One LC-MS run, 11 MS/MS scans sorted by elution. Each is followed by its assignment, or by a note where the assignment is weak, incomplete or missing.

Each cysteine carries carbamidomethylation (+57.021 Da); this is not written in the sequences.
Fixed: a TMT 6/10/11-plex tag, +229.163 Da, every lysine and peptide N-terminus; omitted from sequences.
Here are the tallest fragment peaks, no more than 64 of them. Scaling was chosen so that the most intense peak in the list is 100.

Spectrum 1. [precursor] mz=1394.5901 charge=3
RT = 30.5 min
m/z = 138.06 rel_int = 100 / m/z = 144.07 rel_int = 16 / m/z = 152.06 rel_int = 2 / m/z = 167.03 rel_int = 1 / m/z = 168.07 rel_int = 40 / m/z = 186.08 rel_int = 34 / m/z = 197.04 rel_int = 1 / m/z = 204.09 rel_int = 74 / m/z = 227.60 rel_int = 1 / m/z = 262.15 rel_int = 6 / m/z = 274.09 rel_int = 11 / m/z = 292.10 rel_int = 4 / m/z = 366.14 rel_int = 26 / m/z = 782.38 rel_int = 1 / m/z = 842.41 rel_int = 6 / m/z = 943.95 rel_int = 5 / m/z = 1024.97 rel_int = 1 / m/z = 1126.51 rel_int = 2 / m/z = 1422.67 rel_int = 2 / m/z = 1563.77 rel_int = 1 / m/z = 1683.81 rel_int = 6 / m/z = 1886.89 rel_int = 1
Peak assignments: nothing assigned
Candidate: no peptide assigned

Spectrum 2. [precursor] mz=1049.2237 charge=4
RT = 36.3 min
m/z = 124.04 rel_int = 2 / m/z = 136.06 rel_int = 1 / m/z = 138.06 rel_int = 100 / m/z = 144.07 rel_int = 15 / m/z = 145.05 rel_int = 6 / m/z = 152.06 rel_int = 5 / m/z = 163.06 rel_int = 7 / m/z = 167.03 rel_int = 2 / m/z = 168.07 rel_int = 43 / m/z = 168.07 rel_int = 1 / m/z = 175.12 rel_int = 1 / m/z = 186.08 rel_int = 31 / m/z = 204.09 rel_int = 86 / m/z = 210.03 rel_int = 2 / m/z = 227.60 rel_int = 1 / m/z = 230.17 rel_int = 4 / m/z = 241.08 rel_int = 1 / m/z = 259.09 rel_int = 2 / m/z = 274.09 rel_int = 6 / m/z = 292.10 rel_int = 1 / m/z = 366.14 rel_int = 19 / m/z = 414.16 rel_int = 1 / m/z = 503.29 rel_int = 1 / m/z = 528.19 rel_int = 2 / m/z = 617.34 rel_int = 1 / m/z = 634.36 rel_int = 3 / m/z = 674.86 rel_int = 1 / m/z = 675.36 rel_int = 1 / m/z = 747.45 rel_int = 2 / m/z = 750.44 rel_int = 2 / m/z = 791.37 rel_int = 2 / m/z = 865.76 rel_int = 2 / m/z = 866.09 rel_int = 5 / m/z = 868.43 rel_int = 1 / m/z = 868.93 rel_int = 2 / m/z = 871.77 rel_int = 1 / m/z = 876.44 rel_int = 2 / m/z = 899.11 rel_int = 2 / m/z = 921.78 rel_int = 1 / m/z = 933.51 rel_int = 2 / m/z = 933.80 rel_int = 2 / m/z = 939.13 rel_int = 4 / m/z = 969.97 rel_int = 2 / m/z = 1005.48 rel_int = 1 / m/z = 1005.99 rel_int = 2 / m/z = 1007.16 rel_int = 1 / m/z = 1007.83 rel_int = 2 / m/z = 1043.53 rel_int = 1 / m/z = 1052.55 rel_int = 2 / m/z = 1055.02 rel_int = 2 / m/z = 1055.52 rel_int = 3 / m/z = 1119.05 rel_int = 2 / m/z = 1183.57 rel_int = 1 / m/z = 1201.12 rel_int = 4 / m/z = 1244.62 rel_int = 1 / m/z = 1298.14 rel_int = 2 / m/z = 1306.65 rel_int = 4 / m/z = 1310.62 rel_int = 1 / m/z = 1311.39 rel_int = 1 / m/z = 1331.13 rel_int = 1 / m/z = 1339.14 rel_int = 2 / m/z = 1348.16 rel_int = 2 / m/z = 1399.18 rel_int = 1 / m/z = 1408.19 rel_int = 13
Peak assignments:
- y1, 175.12
- y5, 503.29
- y6, 617.34
- y8, 876.44
- b11++, 868.93
- b14++, 1055.52
- HexNAc fragment, 138.06
- HexNAc fragment, 144.07
- HexNAc-2H2O, 168.07
- HexNAc-H2O, 186.08
- HexNAc, 204.09
- HexHexNAc, 366.14
- Hex2HexNAc, 528.19
- Y1+++, 939.13
- Y0++, 1306.65
- Y1++, 1408.19
- cleaved tag, 230.17
Candidate: AKQCNGTATCWCVNTAGVR carrying about 1582 Da of N-glycan of unsettled composition (prob. 90%)

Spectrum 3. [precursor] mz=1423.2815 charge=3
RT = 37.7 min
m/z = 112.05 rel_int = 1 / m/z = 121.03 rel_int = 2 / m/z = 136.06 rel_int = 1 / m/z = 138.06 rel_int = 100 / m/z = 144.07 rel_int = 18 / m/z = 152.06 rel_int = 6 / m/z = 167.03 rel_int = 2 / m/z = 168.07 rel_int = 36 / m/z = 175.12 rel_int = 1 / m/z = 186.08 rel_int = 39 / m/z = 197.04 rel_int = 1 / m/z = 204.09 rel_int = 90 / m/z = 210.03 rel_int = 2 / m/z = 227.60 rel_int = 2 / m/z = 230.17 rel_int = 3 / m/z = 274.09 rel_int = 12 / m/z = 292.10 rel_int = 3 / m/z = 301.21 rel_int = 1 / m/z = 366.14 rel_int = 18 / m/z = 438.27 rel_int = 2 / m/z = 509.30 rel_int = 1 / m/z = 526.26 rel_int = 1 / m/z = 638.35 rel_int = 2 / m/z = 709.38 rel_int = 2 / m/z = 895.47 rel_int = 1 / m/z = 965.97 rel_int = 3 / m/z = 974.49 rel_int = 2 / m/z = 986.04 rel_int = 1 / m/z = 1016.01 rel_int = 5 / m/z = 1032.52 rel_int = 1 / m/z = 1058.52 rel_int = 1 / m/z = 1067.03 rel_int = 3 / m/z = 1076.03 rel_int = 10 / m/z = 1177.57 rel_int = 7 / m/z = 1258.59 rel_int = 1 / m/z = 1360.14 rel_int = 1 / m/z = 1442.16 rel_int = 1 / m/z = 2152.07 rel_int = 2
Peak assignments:
- y1, 175.12
- y4, 526.26
- b1, 301.21
- b2, 438.27
- b3, 509.30
- b4, 638.35
- b5, 709.38
- b6, 895.47
- b7, 1032.52
- HexNAc fragment, 138.06
- HexNAc fragment, 144.07
- HexNAc-2H2O, 168.07
- HexNAc-H2O, 186.08
- HexNAc, 204.09
- NeuAc-H2O, 274.09
- NeuAc, 292.10
- HexHexNAc, 366.14
- Y0++, 974.49
- Y1++, 1076.03
- Y2++, 1177.57
- Y3++, 1258.59
- cleaved tag, 230.17
Candidate: AHAEAWHLYN[+2319.8358]STYR (prob. 90%)
Chemical formula: C175[13C]4H272N31[15N]O87

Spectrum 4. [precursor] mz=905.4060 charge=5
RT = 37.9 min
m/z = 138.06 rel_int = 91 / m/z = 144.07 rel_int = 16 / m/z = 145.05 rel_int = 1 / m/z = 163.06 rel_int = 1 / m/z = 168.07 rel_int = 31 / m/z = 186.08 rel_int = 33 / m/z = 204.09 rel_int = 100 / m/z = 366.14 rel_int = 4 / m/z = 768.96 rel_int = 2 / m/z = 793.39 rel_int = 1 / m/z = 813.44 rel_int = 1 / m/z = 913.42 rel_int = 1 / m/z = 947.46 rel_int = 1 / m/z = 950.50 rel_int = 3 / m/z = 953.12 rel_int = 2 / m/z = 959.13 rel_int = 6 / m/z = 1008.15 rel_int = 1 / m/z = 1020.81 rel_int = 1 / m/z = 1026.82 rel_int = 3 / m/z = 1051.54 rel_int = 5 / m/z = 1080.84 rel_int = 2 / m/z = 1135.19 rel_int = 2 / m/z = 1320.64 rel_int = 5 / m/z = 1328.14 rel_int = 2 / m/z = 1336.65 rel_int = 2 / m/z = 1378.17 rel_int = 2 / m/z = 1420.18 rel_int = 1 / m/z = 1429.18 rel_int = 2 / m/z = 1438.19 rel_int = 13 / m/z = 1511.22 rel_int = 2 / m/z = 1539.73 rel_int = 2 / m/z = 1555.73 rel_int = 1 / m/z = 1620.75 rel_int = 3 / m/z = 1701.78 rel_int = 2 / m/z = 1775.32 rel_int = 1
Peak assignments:
- b5, 813.44
- b6, 950.50
- b7, 1051.54
- b10, 1320.64
- b12++, 793.39
- HexNAc fragment, 138.06
- HexNAc fragment, 144.07
- HexNAc-2H2O, 168.07
- HexNAc-H2O, 186.08
- HexNAc, 204.09
- HexHexNAc, 366.14
- Y1+++, 959.13
- Y2+++, 1026.82
- Y3+++, 1080.84
- Y0++, 1336.65
- Y1++, 1438.19
- Y1+Fuc++, 1511.22
- Y2++, 1539.73
- Y3++, 1620.75
- Y4++, 1701.78
Candidate: FTFTSHTPGDHQICLHSN[+1850.6926]STR (prob. 90%)
Chemical formula: C184[13C]4H293N40[15N]O85S

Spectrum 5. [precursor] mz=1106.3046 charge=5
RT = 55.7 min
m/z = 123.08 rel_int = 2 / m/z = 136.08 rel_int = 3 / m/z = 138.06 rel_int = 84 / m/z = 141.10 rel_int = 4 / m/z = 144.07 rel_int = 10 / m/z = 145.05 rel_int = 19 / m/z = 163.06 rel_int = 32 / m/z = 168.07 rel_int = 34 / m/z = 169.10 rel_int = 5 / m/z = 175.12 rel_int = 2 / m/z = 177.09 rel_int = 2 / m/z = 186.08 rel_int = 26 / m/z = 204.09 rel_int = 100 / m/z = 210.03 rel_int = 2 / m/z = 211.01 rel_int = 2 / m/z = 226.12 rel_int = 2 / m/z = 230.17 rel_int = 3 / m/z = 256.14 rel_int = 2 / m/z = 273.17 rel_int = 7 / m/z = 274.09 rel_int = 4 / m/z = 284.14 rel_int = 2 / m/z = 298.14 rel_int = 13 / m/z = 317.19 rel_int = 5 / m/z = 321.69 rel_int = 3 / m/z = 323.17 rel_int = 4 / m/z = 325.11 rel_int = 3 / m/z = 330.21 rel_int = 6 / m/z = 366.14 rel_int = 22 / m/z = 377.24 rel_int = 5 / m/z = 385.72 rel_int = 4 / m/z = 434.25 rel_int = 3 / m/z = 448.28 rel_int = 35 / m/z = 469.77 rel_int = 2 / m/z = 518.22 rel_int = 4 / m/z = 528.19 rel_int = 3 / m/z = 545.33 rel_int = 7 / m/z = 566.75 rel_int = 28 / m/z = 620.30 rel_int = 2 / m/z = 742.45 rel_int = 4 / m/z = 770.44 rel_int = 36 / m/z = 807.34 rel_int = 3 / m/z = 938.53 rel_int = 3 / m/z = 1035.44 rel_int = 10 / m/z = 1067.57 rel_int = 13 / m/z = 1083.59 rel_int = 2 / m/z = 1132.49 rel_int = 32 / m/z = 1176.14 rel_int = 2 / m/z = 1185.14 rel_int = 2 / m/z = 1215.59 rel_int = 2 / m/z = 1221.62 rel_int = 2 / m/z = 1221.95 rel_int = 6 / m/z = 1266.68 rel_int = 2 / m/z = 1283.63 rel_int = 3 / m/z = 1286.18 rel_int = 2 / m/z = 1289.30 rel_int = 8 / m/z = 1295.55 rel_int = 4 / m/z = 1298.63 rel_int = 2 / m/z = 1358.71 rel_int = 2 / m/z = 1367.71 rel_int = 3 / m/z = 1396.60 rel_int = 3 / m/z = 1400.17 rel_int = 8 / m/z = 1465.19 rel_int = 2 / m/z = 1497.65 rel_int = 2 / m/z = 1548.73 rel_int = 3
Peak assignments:
- y1, 175.12
- y3, 317.19
- y7, 807.34
- y9, 1035.44
- y9++, 518.22
- y10, 1132.49
- y10++, 566.75
- y11, 1295.55
- y12, 1396.60
- y13, 1497.65
- y21++, 1298.63
- b1, 377.24
- b2, 448.28
- b3, 545.33
- b5, 770.44
- b7, 938.53
- b8, 1067.57
- b16++, 1083.59
- b18-NH3++, 1176.14
- a5, 742.45
- HexNAc fragment, 138.06
- HexNAc fragment, 144.07
- HexNAc-2H2O, 168.07
- HexNAc-H2O, 186.08
- HexNAc, 204.09
- HexHexNAc, 366.14
- Hex2HexNAc, 528.19
- Y0+++, 1221.62
- Y1+++, 1289.30
- internal AP-CO, 141.10
- internal AP, 169.10
- internal PQ, 226.12
- internal PW-CO, 256.14
- internal PW, 284.14
- internal PAE, 298.14
- internal PPQ, 323.17
- internal PPQPAE, 620.30
- Imm-Y, 136.08
- cleaved tag, 230.17
- Y0+++ isotope, 1221.95
Candidate: FAPPQPAEPWSSVKNATTYPPMCSQDAAR carrying about 1865 Da of N-glycan of unsettled composition (prob. 90%)

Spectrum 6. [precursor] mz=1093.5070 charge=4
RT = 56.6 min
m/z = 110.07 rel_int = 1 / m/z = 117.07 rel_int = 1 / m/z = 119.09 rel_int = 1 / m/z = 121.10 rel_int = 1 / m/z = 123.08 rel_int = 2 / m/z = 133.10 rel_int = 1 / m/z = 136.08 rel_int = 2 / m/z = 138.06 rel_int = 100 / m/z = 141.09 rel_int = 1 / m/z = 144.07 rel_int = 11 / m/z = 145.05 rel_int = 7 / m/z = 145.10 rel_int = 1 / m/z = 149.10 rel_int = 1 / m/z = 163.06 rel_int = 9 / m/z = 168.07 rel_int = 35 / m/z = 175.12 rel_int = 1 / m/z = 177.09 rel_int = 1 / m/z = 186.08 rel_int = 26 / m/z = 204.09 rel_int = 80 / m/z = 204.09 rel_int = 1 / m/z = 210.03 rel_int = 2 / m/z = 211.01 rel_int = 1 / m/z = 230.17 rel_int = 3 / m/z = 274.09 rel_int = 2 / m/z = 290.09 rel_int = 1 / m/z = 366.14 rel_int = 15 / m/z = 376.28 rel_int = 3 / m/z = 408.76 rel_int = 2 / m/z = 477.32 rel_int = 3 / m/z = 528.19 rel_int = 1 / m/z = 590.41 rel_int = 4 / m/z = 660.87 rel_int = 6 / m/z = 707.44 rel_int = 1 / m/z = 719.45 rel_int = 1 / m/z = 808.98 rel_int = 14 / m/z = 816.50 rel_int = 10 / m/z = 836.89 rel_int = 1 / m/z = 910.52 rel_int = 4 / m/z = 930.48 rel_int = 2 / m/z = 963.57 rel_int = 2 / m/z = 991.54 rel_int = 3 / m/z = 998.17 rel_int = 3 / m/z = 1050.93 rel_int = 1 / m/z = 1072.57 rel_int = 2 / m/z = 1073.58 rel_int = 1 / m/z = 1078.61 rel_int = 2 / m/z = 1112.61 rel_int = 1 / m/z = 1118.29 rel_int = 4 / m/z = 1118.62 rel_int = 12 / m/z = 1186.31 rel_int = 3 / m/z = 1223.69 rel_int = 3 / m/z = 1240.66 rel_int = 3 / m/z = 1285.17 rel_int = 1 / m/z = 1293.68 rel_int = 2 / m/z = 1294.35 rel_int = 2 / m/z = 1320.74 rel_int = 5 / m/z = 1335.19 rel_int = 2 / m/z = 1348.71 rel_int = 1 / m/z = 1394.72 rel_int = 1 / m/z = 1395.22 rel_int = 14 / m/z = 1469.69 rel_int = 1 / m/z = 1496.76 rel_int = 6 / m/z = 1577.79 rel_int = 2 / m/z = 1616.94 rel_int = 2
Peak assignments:
- y1, 376.28
- y2, 477.32
- y3, 590.41
- y4, 719.45
- y5, 816.50
- y5++, 408.76
- y6, 963.57
- y8, 1223.69
- y9, 1320.74
- y9++, 660.87
- HexNAc fragment, 138.06
- HexNAc fragment, 144.07
- HexNAc-2H2O, 168.07
- HexNAc-H2O, 186.08
- HexNAc, 204.09
- HexHexNAc, 366.14
- Hex2HexNAc, 528.19
- Y1+++, 930.48
- Y2+++, 998.17
- Y0++, 1293.68
- Y1++, 1395.22
- Y2++, 1496.76
- Y3++, 1577.79
- Imm-Y, 136.08
- cleaved tag, 230.17
Candidate: CRN[+1784.6344]DTLNYPPYFPELTK (prob. 90%)
Chemical formula: C180[13C]8H294N30[15N]2O83S

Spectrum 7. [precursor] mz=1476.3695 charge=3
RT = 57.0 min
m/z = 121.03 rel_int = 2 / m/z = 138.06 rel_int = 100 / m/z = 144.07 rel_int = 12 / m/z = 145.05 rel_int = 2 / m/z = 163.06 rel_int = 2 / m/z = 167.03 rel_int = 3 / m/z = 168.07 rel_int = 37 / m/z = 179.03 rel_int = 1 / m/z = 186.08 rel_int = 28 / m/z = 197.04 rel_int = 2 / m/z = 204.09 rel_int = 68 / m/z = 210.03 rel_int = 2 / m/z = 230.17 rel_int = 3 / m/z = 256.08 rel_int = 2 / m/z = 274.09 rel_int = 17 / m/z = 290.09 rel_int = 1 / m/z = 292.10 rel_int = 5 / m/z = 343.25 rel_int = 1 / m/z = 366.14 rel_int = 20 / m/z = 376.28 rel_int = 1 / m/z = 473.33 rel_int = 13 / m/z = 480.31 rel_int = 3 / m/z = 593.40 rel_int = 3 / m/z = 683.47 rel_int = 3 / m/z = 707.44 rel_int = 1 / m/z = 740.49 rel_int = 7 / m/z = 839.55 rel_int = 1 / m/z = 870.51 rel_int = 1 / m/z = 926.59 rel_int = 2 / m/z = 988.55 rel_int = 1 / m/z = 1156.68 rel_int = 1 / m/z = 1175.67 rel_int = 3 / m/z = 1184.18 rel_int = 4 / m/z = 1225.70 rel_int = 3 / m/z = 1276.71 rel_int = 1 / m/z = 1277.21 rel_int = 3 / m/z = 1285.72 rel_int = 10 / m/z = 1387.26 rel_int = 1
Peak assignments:
- y1, 376.28
- y2, 473.33
- y4, 683.47
- y5, 740.49
- y6, 839.55
- y7, 926.59
- y9, 1156.68
- b1, 343.25
- b2, 480.31
- b3, 593.40
- b4, 707.44
- b5, 870.51
- HexNAc fragment, 138.06
- HexNAc fragment, 144.07
- HexNAc-2H2O, 168.07
- HexNAc-H2O, 186.08
- HexNAc, 204.09
- NeuAc-H2O, 274.09
- NeuAc, 292.10
- HexHexNAc, 366.14
- Y0++, 1184.18
- Y1++, 1285.72
- Y2++, 1387.26
- cleaved tag, 230.17
Candidate: LHINYNNLTESVGPLPK with an N-glycan of about 2060 Da, composition not settled (prob. 90%)

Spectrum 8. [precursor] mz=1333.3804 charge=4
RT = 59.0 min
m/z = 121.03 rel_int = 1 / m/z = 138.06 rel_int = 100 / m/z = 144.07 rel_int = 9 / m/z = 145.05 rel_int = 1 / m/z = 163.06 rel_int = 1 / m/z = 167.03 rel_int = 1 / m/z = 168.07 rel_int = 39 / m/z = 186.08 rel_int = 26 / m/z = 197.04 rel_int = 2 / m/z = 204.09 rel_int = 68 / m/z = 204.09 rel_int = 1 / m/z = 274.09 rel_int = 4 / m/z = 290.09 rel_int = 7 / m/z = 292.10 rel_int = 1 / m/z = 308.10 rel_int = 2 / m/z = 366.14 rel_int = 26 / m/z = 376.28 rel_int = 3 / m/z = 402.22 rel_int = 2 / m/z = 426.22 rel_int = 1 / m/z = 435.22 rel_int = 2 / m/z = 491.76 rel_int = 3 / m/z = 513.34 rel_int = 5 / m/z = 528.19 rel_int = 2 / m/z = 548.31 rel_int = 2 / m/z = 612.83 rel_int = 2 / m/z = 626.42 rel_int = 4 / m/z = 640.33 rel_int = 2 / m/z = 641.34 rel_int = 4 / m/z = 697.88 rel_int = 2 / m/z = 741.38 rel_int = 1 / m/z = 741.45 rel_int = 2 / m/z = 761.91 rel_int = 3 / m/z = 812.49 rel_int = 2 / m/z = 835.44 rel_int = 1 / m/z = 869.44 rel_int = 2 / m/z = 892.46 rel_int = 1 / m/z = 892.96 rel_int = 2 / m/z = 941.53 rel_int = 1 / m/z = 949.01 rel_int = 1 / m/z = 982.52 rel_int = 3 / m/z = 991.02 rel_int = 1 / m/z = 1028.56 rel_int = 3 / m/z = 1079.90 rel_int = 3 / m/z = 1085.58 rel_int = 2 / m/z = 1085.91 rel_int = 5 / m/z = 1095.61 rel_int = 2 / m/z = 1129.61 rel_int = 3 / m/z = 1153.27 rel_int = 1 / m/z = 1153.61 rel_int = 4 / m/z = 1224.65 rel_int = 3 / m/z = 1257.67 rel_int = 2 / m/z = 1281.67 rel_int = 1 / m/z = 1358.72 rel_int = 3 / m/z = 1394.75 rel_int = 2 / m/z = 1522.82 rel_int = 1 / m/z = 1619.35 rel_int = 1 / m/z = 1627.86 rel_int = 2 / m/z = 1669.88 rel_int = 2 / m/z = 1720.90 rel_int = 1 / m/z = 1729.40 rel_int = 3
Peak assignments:
- y1, 376.28
- y2, 513.34
- y3, 626.42
- y4, 741.45
- y5, 812.49
- y6, 941.53
- y7, 1028.56
- y8, 1129.61
- y9, 1257.67
- y10, 1358.72
- b2, 402.22
- b4, 640.33
- b5, 741.38
- b6, 869.44
- b6++, 435.22
- b7, 982.52
- b7++, 491.76
- b8, 1095.61
- b8++, 548.31
- b9, 1224.65
- b9++, 612.83
- b10, 1281.67
- b10++, 641.34
- b11, 1394.75
- b11++, 697.88
- b12, 1522.82
- b12++, 761.91
- b13, 1669.88
- b13++, 835.44
- b14++, 892.46
- b15++, 949.01
- b6-H2O++, 426.22
- b16-NH3++, 991.02
- HexNAc fragment, 138.06
- HexNAc fragment, 144.07
- HexNAc-2H2O, 168.07
- HexNAc-H2O, 186.08
- HexNAc, 204.09
- NeuAc-H2O, 274.09
- NeuAc, 292.10
- HexHexNAc, 366.14
- Hex2HexNAc, 528.19
- Y0+++, 1085.58
- Y1+++, 1153.27
- Y0++, 1627.86
- Y1++, 1729.40
- b14++ isotope, 892.96
- Y0+++ isotope, 1085.91
- Y1+++ isotope, 1153.61
Candidate: GDTHTQILEGLQFNLTQTSEADIHK carrying about 2076 Da of N-glycan of unsettled composition (prob. 90%)

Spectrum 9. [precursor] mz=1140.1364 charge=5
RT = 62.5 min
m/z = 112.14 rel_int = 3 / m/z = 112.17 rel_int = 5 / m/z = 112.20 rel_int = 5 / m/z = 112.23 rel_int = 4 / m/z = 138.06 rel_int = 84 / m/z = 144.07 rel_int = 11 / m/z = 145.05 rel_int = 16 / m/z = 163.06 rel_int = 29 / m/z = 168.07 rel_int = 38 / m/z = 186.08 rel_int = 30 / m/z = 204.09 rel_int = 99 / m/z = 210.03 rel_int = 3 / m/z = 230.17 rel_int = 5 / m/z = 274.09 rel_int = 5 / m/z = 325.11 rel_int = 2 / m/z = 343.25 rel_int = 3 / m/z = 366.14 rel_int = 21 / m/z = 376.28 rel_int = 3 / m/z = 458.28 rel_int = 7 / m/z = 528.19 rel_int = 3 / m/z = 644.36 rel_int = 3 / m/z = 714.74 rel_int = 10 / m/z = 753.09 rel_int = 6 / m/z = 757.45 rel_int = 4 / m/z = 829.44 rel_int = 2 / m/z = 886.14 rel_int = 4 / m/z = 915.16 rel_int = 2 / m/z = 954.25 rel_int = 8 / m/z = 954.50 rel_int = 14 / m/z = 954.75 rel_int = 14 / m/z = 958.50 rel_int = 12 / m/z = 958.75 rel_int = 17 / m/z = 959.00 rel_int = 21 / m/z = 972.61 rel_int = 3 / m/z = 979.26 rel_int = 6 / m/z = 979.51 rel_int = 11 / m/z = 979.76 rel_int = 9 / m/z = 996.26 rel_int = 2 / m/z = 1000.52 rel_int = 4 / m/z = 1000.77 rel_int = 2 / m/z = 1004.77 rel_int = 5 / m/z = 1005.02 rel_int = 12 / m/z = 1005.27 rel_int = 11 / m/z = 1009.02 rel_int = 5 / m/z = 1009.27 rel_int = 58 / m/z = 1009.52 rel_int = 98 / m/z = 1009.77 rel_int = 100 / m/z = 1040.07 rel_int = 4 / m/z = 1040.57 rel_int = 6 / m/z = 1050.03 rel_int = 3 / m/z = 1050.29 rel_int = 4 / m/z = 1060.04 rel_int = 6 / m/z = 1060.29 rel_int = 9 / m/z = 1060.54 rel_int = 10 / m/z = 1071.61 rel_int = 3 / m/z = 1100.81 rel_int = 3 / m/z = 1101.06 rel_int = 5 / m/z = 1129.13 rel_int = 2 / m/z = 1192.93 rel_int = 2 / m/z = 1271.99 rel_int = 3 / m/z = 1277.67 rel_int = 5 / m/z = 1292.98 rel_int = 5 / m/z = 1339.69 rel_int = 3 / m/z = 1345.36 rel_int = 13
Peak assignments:
- y1, 376.28
- y6, 972.61
- y14++, 1071.61
- y14+++, 714.74
- y15++, 1129.13
- y15+++, 753.09
- y17+++, 829.44
- y19+++, 886.14
- y20+++, 915.16
- b1, 343.25
- b2, 458.28
- b3, 644.36
- b4, 757.45
- HexNAc fragment, 138.06
- HexNAc fragment, 144.07
- HexNAc-2H2O, 168.07
- HexNAc-H2O, 186.08
- HexNAc, 204.09
- HexHexNAc, 366.14
- Hex2HexNAc, 528.19
- Y0++++, 958.50
- Y1++++, 1009.27
- Y2++++, 1060.04
- Y0+++, 1277.67
- Y1+++, 1345.36
- cleaved tag, 230.17
- Y0++++ isotope, 958.75
- Y0++++ 2nd isotope, 959.00
- Y1++++ isotope, 1009.52
- Y1++++ 2nd isotope, 1009.77
- Y2++++ isotope, 1060.29
- Y2++++ 2nd isotope, 1060.54
Candidate: LDWLGN[+1864.6342]CSGLNDDSYGYREGKPCIIIK isolated at M+1 (prob. 90%)
Chemical formula: C231[13C]12H387N42[15N]3O105S2

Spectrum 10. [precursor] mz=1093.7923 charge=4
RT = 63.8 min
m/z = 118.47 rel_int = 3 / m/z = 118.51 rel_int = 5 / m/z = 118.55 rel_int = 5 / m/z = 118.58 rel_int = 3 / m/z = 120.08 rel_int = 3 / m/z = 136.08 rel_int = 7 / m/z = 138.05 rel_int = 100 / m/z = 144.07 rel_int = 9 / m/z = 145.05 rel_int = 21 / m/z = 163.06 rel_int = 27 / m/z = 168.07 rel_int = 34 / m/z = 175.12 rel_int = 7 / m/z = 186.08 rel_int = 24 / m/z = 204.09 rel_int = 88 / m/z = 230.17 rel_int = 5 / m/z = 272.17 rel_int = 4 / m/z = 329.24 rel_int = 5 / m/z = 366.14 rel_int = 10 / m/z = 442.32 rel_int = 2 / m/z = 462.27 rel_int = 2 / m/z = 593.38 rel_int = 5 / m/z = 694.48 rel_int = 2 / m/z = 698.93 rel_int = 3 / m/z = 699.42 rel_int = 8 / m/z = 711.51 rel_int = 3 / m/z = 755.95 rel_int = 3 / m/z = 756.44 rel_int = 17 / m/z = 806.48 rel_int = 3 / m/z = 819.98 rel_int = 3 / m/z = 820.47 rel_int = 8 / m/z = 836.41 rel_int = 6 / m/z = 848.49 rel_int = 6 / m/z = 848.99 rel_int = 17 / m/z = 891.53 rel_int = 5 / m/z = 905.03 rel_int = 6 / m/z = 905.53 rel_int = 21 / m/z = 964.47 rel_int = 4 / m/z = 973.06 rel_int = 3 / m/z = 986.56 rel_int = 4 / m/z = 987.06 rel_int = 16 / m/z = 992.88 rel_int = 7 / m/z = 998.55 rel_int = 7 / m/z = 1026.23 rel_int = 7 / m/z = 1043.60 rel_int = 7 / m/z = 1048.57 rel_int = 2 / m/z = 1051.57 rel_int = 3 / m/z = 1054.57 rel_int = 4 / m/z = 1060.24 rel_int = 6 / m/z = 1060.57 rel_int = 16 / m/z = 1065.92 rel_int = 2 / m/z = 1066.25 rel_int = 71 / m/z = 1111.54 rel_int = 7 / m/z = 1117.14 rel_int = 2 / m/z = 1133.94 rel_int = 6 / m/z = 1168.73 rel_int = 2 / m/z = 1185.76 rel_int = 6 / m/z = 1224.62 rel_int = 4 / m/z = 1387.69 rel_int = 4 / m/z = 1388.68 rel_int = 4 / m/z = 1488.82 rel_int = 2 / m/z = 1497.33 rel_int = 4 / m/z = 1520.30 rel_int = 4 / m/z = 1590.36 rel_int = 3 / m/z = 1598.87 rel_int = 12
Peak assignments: nothing assigned
Candidate: no reliable match

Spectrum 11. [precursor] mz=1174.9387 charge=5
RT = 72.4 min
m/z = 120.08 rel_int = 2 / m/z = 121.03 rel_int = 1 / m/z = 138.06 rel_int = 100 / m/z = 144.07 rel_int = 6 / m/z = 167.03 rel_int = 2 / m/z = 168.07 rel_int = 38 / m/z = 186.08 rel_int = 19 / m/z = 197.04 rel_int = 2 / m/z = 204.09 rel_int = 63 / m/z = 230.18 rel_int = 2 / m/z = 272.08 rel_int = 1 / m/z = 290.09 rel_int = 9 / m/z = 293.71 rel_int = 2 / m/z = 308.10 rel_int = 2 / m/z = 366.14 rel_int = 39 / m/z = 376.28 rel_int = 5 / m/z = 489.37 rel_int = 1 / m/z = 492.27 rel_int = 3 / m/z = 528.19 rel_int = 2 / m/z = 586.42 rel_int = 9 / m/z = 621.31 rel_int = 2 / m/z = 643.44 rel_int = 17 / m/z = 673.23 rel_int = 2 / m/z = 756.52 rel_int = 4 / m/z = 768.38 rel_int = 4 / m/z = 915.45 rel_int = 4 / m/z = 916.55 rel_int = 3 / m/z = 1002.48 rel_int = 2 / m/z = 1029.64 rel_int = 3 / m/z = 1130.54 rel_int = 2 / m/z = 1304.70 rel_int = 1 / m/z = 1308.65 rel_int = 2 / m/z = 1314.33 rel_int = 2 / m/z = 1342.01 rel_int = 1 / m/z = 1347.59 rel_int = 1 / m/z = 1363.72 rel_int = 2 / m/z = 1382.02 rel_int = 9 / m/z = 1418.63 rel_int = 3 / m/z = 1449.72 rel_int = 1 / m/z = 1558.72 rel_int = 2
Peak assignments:
- y1, 376.28
- y2, 489.37
- y3, 586.42
- y3++, 293.71
- y4, 643.44
- y5, 756.52
- y6, 916.55
- y7, 1029.64
- y9, 1304.70
- b2, 492.27
- b3, 621.31
- b4, 768.38
- b5, 915.45
- b6, 1002.48
- b7, 1130.54
- b9, 1347.59
- b10, 1418.63
- HexNAc fragment, 138.06
- HexNAc fragment, 144.07
- HexNAc-2H2O, 168.07
- HexNAc-H2O, 186.08
- HexNAc, 204.09
- NeuGc-H2O, 290.09
- NeuGc, 308.10
- HexHexNAc, 366.14
- Hex2HexNAc, 528.19
- Y0+++, 1314.33
- Y1+++, 1382.02
- Y2+++, 1449.72
- Imm-F, 120.08
Candidate: FDEFFSQGCAPGYEKN[+1929.6719]STLCDLCIGPLK (prob. 90%)
Chemical formula: C240[13C]12H392N43[15N]3O106S3

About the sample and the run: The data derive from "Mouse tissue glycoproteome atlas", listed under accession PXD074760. This one is from Mus musculus. Recorded for this sample: strain: C57BL/6N; material: small intestine; extract: glycopeptide enriched (ZIC-HILIC); sex: 5 male and 5 female mice plus pooled reference in one TMT set. Proteolysis: trypsin. Fragmentation was carried out by HCD, with Orbitrap Exploris 240 as the instrument.